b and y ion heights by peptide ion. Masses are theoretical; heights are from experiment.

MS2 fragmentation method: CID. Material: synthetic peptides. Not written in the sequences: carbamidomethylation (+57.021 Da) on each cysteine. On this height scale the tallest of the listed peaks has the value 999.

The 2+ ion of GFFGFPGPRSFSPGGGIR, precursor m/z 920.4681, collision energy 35
288.203 56 y2
345.224 59 y3
352.166 99 b3
402.246 49 y4
409.187 239 b4
439.230 31 y9++
459.267 303 y5
482.245 30 b9++
517.281 55 y10++
556.255 505 b5
556.320 505 y6
565.807 53 y11++
594.318 32 y12++
599.296 90 b11++
642.812 613 b12++
642.844 613 y13++
643.352 559 y7
653.308 77 b6
691.338 85 b13++
716.378 281 y14++
744.889 136 y15++
790.421 411 y8
807.382 220 b8
818.423 332 y16++
833.412 97 b17++
877.453 999 y9
963.484 141 b9
1033.554 65 y10
1050.516 139 b10
1130.607 37 y11
1187.628 52 y12
1197.584 160 b11
1284.616 530 b12
1284.681 530 y13
1381.669 127 b13
1431.749 34 y14
1438.690 160 b14
1495.712 37 b15
1552.733 124 b16
1635.839 5 y16
1665.817 299 b17

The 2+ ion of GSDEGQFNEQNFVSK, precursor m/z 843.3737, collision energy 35
234.145 3 y2
260.088 9 b3
333.213 197 y3
389.130 67 b4
426.217 4 y7++
446.152 23 b5
480.282 216 y4
483.238 5 y8++
574.210 96 b6
594.325 351 y5
620.801 23 y10++
649.312 56 y11++
713.833 166 y12++
721.279 180 b7
722.383 406 y6
771.347 168 y13++
835.322 107 b8
851.426 270 y7
964.364 96 b9
965.469 936 y8
1092.423 103 b10
1112.537 999 y9
1206.466 95 b11
1240.596 142 y10
1297.617 360 y11
1353.534 147 b12
1426.660 14 y12
1452.603 256 b13
1539.635 78 b14
1541.687 7 y13

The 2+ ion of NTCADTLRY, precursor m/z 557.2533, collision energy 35
182.081 91 y1
216.098 208 b2
338.182 245 y2
376.129 170 b3
447.166 111 b4
449.708 293 y7++
451.266 115 y3
466.716 999 b8++
500.232 253 y8++
552.314 109 y4
562.193 6 b5
663.240 46 b6
667.341 343 y5
738.378 427 y6
776.324 69 b7
898.409 752 y7
932.425 162 b8
999.456 6 y8

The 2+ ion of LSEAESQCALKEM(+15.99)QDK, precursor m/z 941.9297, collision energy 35
262.140 4 y2
330.166 56 b3
390.198 97 y3
401.203 91 b4
530.246 131 b5
537.234 460 y4
569.765 51 y9++
609.295 10 b11++
617.278 40 b6
633.794 23 y10++
666.276 727 y5
673.816 59 b12++
677.310 475 y11++
741.832 209 y12++
745.336 493 b7
747.334 47 b13++
777.350 626 y13++
794.371 999 y6
811.363 67 b14++
841.872 443 y14++
868.877 424 b15++
885.388 430 y15++
905.367 141 b8
907.455 502 y7
976.404 211 b9
978.492 536 y8
1089.488 420 b10
1138.523 779 y9
1217.583 217 b11
1266.582 216 y10
1346.626 724 b12
1353.614 884 y11
1482.656 200 y12
1493.661 201 b13
1553.693 88 y13
1621.720 101 b14
1682.736 18 y14
1736.747 168 b15